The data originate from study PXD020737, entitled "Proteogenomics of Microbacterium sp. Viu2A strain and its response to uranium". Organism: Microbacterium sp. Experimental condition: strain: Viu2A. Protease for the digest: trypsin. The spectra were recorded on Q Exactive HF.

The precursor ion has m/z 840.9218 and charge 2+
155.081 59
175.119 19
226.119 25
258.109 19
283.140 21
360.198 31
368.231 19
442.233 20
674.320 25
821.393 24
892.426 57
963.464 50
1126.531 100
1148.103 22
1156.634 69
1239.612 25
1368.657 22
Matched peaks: 175.12 is y1, 360.20 is y4, 674.32 is y8, 821.39 is y9, 892.43 is y10, 963.46 is y11, 1126.53 is y12, 1239.61 is y13, 1368.66 is y14, 442.23 is b4, 258.11 is internal QE
Best match: LAQEIYAAFAAGDGAGR
Certainty: almost certain, 99%
Modified residues: none | Monoisotopic mass: 1679.8267 Da | Precursor error: +1.4 ppm | Matched intensity: 65% | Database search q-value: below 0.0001 | Precursor neutral mass: 1679.829 Da | Residues whose order the peaks leave open: L1-Q3, A10-D13, G14-G16